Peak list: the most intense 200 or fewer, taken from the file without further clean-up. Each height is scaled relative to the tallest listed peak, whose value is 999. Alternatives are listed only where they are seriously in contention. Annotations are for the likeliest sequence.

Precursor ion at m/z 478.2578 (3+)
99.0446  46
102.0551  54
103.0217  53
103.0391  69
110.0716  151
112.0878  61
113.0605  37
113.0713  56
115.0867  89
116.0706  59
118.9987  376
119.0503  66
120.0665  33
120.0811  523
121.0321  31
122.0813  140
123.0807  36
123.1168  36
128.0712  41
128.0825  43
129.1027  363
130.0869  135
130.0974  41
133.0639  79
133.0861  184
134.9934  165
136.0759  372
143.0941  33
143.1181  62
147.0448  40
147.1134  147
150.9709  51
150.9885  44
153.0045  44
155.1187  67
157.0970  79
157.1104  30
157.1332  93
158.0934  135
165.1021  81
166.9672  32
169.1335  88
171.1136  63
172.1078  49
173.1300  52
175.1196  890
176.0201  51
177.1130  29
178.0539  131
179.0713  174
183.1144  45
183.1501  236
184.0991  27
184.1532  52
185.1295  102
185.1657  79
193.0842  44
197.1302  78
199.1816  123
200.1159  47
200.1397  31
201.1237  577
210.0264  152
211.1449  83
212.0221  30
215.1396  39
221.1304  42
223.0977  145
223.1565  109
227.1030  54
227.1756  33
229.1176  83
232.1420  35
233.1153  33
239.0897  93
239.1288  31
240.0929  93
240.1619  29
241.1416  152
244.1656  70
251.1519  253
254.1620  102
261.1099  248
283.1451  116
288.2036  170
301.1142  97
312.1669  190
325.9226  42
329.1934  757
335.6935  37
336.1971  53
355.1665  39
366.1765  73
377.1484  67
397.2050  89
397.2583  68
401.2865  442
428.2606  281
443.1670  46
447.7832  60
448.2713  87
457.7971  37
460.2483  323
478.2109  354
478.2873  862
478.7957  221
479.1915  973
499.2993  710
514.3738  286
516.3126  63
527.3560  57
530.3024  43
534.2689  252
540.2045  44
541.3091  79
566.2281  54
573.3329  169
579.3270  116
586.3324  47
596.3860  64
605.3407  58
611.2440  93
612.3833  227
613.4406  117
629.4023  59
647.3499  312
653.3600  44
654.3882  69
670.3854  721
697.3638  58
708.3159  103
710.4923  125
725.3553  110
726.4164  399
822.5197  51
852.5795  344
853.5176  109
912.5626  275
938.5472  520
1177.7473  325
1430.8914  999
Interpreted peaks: y1 (175.1196); y2 (232.1420); y3 (329.1934); y3(2+) (165.1021); y4 (428.2606); y5 (499.2993); y6 (612.3833); y8 (822.5197); b4 (540.2045); b5 (611.2440); y1-18 (157.1104); y1-17 (158.0934); y3-17 (312.1669); a2 (283.1451); NDA internal (301.1142); FND internal (377.1484); immonium R-17 (112.0878); immonium F (120.0811); immonium Y (136.0759)
Proposed sequence: YFNDAPLLAVPGR - 99%
Elemental formula: C67H101N17O18; Monoisotopic mass: 1431.7510 Da; Source protein: Pre-mRNA-splicing factor ATP-dependent RNA helicase PRP43 (PRP43, P53131); Species: Saccharomyces cerevisiae; Precursor neutral mass: 1431.752 Da; Order not shown by the fragments: Y1-D4, P6-L7

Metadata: The study covers Chlamydomonas reinhardtii and Saccharomyces cerevisiae. Recorded for this sample: material: cell lysate; medium: full medium with 2% glucose; extract: GFP-Trap co-immunoprecipitation, on-bead tryptic digest. Digestion: trypsin. Spectra were acquired on Q Exactive HF. Fragment peaks have been charge-reduced to 1+ wherever their charge could be determined.